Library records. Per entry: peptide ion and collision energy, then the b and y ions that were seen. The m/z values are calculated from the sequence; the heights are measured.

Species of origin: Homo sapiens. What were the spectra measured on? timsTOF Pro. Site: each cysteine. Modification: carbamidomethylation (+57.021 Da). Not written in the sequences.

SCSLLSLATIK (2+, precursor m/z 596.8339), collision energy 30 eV
945.60 | 94 <y9>
858.57 | 60 <y8>
761.39 | 45 <b7>
745.48 | 100 <y7>
648.30 | 42 <b6>
632.40 | 74 <y6>
561.27 | 61 <b5>
545.37 | 15 <y5>
432.28 | 98 <y4>
361.24 | 98 <y3>
335.10 | 58 <b3>
248.07 | 84 <b2>

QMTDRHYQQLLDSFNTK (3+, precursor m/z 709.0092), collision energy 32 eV
1356.68 | 44 <y11>
1188.52 | 66 <b9>
1065.56 | 46 <y9>
1060.46 | 55 <b8>
998.98 | 11 <y16^2+>
937.50 | 32 <y8>
769.34 | 43 <b6>
678.84 | 89 <y11^2+>
651.31 | 22 <b10^2+>
597.31 | 45 <y10^2+>
533.28 | 93 <y9^2+>
530.74 | 85 <b8^2+>
385.17 | 100 <b6^2+>

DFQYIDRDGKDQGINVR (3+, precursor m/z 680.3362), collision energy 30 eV
1238.58 | 5 <b10>
1053.46 | 11 <b8>
986.54 | 29 <y9>
888.95 | 12 <y15^2+>
824.92 | 36 <y14^2+>
801.42 | 13 <y7>
769.85 | 34 <b13^2+>
743.39 | 38 <y13^2+>
686.85 | 30 <y12^2+>
686.39 | 28 <y6>
677.31 | 5 <b11^2+>
629.34 | 5 <y11^2+>
558.34 | 23 <y5>
554.22 | 22 <b4>
493.77 | 100 <y9^2+>
465.26 | 39 <y8^2+>
391.16 | 72 <b3>
263.10 | 26 <b2>